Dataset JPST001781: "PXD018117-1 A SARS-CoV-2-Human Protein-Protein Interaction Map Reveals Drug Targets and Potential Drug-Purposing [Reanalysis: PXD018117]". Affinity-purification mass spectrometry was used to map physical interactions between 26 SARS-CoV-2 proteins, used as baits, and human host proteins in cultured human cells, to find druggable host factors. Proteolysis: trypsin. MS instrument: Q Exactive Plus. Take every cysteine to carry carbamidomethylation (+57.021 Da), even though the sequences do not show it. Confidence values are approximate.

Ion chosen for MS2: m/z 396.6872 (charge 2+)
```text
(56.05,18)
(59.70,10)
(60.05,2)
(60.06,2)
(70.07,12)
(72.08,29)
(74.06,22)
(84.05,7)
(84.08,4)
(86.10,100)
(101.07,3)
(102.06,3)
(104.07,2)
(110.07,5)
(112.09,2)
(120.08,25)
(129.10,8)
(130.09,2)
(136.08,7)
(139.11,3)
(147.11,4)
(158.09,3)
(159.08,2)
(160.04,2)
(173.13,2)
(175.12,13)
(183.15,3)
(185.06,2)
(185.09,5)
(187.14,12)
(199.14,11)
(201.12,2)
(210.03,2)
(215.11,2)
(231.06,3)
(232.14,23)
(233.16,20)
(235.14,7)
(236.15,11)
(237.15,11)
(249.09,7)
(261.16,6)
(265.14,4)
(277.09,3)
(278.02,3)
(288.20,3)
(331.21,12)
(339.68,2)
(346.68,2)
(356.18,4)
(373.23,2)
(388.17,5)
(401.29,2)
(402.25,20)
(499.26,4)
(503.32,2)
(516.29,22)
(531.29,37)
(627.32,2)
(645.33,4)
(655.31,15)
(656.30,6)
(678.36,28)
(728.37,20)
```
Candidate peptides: {"M(ox)ENAVGR": 0.99}
Chemical formula: C30H53N11O12S
Theoretical neutral mass: 791.3596 Da
Precursor error: +0.3 ppm
Explained intensity: 26%
Fragment matches: 175.12 is y1, 232.14 is y2, 331.21 is y3, 402.25 is y4, 516.29 is y5, 645.33 is y6, 277.09 is b2, 158.09 is y1-NH3, 215.11 is y2-NH3, 499.26 is y5-NH3, 627.32 is y6-H2O, 249.09 is a2, 388.17 is precursor-NH3²⁺, 72.08 is immonium V, 84.05 is immonium E-H2O, 102.06 is immonium E, 112.09 is immonium R-NH3